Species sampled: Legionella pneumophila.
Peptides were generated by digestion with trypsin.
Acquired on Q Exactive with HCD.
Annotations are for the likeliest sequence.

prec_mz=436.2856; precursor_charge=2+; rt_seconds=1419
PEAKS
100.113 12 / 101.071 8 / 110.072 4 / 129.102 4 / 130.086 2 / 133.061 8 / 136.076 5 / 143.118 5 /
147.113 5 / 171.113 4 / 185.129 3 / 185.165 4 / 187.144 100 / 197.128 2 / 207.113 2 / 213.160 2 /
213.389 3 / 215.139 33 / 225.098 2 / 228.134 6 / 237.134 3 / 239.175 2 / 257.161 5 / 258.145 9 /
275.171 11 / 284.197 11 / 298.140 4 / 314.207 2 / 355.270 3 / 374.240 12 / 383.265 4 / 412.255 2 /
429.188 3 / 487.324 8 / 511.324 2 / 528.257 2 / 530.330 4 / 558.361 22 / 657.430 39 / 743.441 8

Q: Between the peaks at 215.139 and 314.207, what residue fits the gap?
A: The separation is 99.068, consistent with valine (V) at residue mass 99.068.

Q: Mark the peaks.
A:
* 147.113 = y1 +K
* 275.171 = y2 +Q
* 374.240 = y3 +V
* 487.324 = y4 +I
* 558.361 = y5 +A
* 657.430 = y6 +V
* 215.139 = b2 +TL
* 314.207 = b3 +V
* 129.102 = y1-H2O
* 130.086 = y1-NH3
* 257.161 = y2-H2O
* 258.145 = y2-NH3
* 197.128 = b2-H2O
* 187.144 = a2
* 143.118 = int VA-CO
* 171.113 = int VA
* 185.129 = int AI
* 185.165 = int LV-CO
* 213.160 = int LV
* 228.134 = int VQ
* 284.197 = int LVA
* 383.265 = int VAIV
* 412.255 = int AIVQ
* 101.071 = Q immonium

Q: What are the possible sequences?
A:
  TLVAIVQK | 0.99

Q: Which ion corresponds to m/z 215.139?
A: It is b2 at m/z 215.139: the first 2 residues (TL), charge 1+.

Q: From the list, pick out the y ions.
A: y1, y2, y3, y4, y5 and y6.